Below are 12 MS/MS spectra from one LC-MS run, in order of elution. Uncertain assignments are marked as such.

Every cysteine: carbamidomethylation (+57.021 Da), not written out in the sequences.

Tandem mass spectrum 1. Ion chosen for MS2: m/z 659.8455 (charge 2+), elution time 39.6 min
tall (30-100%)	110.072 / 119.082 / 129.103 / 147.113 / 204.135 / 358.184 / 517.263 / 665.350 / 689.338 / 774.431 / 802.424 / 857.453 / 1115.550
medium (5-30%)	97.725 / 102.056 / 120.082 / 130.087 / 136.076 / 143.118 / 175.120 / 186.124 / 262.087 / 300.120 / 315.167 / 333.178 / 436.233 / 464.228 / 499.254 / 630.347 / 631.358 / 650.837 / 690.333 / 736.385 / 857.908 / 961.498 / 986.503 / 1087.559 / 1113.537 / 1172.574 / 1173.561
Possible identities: {"SNRPAYLPSEGK": "99%"}
PTMs: none
Error: +6.6 ppm
Share of listed intensity explained: 68%
Peptide ends: one end was not made by the enzyme
Fragment assignments:
147.113 y1
204.135 y2
333.178 y3
517.263 y5
630.347 y6
961.498 y9
358.184 b3
689.338 b6
802.424 b7
986.503 b9
1115.550 b10
1172.574 b11
129.103 y1-18
130.087 y1-17
186.124 y2-18
315.167 y3-18
499.254 y5-18
774.431 a7
1087.559 a10
650.837 p-18^2
102.056 Imm-E
136.076 Imm-Y

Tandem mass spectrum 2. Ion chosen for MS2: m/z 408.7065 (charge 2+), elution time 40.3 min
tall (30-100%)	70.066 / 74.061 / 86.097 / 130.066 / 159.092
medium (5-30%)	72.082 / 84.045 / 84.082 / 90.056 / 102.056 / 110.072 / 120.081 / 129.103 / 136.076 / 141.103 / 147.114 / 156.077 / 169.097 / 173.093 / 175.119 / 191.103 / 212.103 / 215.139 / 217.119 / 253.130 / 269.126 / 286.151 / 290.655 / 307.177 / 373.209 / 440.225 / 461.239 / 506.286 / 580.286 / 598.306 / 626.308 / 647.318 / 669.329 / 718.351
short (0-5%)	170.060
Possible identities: {"ERPGWTA": "90%"}
PTMs: none
Error: +7.2 ppm
Share of listed intensity explained: 44%
Peptide ends: one end was not made by the enzyme
Fragment assignments:
90.056 y1
191.103 y2
286.151 b2
440.225 b4
626.308 b5
173.093 y2-18
269.126 b2-17
212.103 b4-17^2
102.056 a1
70.066 Imm-P
74.061 Imm-T
84.045 Imm-E-18
159.092 Imm-W

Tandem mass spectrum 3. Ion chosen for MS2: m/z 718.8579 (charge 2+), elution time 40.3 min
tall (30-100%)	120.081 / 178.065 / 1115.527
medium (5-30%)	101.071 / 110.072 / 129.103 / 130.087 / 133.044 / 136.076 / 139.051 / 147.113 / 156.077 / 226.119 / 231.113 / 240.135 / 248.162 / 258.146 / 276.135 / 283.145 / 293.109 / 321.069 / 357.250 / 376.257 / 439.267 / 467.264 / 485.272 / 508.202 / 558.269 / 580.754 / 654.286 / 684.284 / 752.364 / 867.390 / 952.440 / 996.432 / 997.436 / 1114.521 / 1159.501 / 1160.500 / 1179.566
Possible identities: {"EKGAVPEEEAQIH": "70%"}
Fragment assignments:
156.077 y1
952.440 y8
1179.566 y11
258.146 b2
485.272 b5
240.135 b2-18
467.264 b5-18
101.071 Imm-Q
110.072 Imm-H

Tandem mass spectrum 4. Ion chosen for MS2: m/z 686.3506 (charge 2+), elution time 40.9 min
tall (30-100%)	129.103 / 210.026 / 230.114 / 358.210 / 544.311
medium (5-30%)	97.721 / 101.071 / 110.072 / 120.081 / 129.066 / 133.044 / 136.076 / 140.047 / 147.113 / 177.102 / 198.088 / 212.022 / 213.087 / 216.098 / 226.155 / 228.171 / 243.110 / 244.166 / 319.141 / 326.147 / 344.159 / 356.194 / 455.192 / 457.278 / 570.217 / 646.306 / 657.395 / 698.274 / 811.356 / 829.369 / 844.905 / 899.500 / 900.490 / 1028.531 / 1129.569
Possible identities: {"GANTENQISVKPN": "99%"}
PTMs: none
Error: +5.6 ppm
Share of listed intensity explained: 60%
Peptide ends: one end was not made by the enzyme
Fragment assignments:
230.114 y2
358.210 y3
457.278 y4
544.311 y5
657.395 y6
899.500 y8
1028.531 y9
129.066 b2
243.110 b3
344.159 b4
213.087 y2-17
326.147 b4-18
455.192 b5-18
570.217 b6-17
698.274 b7-17
811.356 b8-17
101.071 a2
198.088 internal-NT-18
216.098 internal-NT
226.155 internal-KP
228.171 internal-VK
356.194 internal-NQI

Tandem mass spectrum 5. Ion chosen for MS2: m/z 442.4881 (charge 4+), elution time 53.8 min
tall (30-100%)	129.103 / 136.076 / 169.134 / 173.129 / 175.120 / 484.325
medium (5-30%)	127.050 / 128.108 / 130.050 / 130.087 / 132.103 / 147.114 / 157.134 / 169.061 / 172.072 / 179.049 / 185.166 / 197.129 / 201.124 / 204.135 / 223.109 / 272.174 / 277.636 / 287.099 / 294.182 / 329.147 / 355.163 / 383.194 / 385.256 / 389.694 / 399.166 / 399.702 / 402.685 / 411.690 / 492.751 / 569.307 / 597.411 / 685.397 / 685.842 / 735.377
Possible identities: {"SIPVADISSVTNRHDR": "90%"}
PTMs: none
Error: +9.1 ppm
Share of listed intensity explained: 33%
Peptide ends: one end was not made by the enzyme
Fragment assignments:
175.120 y1
399.702 y6^2
492.751 y8^2
685.842 y12^2
735.377 y13^2
201.124 b2
173.129 a2
383.194 internal-PVAD

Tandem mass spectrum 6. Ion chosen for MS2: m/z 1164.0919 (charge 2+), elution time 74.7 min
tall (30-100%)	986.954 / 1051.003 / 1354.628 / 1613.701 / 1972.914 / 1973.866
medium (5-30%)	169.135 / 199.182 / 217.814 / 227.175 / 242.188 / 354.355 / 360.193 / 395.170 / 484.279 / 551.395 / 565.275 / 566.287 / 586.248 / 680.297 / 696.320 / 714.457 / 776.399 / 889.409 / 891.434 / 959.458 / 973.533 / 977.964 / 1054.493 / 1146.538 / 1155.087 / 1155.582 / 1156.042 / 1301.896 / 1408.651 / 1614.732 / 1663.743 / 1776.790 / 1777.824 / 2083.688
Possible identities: {"ILKPVYGSDGKDYDNECLLK": "90%"}
PTMs: only the fixed ones
Error: +7.6 ppm
Share of listed intensity explained: 72%
Peptide ends: one end was not made by the enzyme
Fragment assignments:
776.399 y6
891.434 y7
1054.493 y8
1354.628 y11
1613.701 y14
1776.790 y15
1972.914 y17
986.954 y17^2
1051.003 y18^2
227.175 b2
551.395 b5
714.457 b6
973.533 b9
977.964 b17^2
242.188 y2-18
1777.824 b16-17
889.409 b16-17^2
199.182 a2
1155.087 p-18^2
1155.582 p-17^2
360.193 internal-PVY

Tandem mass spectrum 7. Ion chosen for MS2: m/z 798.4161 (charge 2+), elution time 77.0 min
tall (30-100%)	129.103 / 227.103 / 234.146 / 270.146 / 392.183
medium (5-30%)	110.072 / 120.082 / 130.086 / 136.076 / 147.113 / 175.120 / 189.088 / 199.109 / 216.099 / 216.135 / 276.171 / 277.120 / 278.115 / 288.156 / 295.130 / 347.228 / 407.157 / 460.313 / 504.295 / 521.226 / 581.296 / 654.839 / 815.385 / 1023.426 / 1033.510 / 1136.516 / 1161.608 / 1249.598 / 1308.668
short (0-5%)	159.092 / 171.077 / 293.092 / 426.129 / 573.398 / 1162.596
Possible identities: {"STVFKDDDDIIISK": "99%"}
PTMs: none
Error: +5.4 ppm
Share of listed intensity explained: 57%
Peptide ends: one end was not made by the enzyme
Fragment assignments:
147.113 y1
234.146 y2
347.228 y3
460.313 y4
573.398 y5
1033.510 y9
1161.608 y10
1308.668 y11
654.839 y11^2
189.088 b2
288.156 b3
1023.426 b9
1136.516 b10
1249.598 b11
129.103 y1-18
130.086 y1-17
216.135 y2-18
171.077 b2-18
270.146 b3-18
276.171 internal-FK
120.082 Imm-F

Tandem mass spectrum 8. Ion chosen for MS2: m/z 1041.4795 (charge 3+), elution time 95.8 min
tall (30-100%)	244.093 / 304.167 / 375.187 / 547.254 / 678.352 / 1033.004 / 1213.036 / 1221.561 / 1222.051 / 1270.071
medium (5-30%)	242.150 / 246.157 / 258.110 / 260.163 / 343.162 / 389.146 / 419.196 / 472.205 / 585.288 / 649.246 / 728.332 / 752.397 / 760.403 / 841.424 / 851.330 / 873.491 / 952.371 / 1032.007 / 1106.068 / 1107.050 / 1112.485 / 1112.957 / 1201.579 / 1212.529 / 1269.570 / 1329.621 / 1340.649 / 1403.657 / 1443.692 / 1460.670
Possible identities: {"VEDQILSIN(deam)GMGCEDMTHMEAQESIKR": "35%"}
Fragment assignments:
1112.957 y19^2
1269.570 y22^2
472.205 b4
585.288 b5
1201.579 b11
1443.692 y12-17
1270.071 y22^2 M+1

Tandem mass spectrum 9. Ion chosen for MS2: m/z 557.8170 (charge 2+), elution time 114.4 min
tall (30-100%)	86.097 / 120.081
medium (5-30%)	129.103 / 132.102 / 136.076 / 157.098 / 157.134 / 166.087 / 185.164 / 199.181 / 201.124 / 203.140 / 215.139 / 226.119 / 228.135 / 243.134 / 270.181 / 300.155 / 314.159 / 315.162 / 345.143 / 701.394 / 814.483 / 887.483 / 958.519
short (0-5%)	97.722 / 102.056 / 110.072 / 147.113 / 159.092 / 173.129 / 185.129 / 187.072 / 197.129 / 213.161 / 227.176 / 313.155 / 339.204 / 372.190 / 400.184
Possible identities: {"(carb)-LAGDNLLEVK": "30%"}
Fragment assignments:
147.113 y1
887.483 y8
958.519 y9
157.098 b1
228.135 b2
400.184 b4
129.103 a1
372.190 a4
199.181 internal-LL-28
215.139 internal-LE-28
227.176 internal-LL
243.134 internal-LE
86.097 Imm-L/I
102.056 Imm-E

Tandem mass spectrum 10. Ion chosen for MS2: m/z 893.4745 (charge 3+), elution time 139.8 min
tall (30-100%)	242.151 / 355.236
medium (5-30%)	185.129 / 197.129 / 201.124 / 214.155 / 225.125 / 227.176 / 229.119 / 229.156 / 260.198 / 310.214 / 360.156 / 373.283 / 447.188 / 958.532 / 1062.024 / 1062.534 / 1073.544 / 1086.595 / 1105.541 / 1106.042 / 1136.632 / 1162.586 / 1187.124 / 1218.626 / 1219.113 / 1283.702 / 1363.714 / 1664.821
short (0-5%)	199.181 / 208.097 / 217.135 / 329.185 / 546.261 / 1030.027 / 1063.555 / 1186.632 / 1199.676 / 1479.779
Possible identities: {"LQLLSPFDVWDGKDLDDM(ox)TVLIK with an M+1 precursor": "90%"}
PTMs: oxidation on M18
Share of listed intensity explained: 75%
Fragment assignments:
260.198 y2
373.283 y3
1363.714 y12
1664.821 y14
1062.024 y18^2
1105.541 y19^2
1218.626 y21^2
242.151 b2
355.236 b3
1030.027 y18-64^2
1073.544 y19-64^2
1186.632 y21-64^2
225.125 b2-17
214.155 a2
199.181 internal-LL-28
201.124 internal-LS
227.176 internal-LL
229.119 internal-DL
360.156 internal-PFD
447.188 internal-SPFD
1062.534 y18^2 M+1
1106.042 y19^2 M+1
1187.124 y21-64^2 M+1

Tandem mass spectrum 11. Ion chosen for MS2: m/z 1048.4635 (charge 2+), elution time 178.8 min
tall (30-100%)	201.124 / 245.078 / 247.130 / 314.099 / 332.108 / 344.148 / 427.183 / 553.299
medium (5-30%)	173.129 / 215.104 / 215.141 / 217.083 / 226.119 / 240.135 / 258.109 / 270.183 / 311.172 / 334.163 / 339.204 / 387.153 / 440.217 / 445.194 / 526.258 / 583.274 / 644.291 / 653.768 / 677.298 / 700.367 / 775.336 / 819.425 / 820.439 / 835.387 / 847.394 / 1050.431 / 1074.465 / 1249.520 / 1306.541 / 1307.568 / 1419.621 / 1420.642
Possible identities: {"(carb)-DVEKEMEDMVGLVDESID": "60%"}
Fragment assignments:
247.130 y2
334.163 y3
677.298 y6
847.394 y8
258.109 b2
387.153 b3
644.291 b5
775.336 b6
1249.520 b10
1306.541 b11
653.768 b11^2
1419.621 b12
445.194 y4-18
270.183 internal-VGL
314.099 internal-DES-18
332.108 internal-DES
344.148 internal-VDE

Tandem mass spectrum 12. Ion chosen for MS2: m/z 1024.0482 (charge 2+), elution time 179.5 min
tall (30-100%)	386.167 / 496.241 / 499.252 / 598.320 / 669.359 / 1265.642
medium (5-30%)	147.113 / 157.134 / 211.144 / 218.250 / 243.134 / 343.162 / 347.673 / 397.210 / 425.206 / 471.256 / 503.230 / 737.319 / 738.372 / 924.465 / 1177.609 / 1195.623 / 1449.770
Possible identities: {"(carb)-VDQIVAIAQELNALEYSK": "40%"}
Fragment assignments:
147.113 y1
397.210 y3
1265.642 y11
1449.770 y13
386.167 b3
499.252 b4
598.320 b5
669.359 b6
471.256 a4
243.134 internal-EL

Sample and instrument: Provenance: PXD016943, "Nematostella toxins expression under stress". The sample was obtained from Nematostella vectensis. Conditions of this sample: material: whole polyps (3 females pooled); strain: North Carolina population; treatment: control (20 °C, normal conditions). Proteins were digested with trypsin. Spectra were acquired by HCD fragmentation; the instrument was Q Exactive.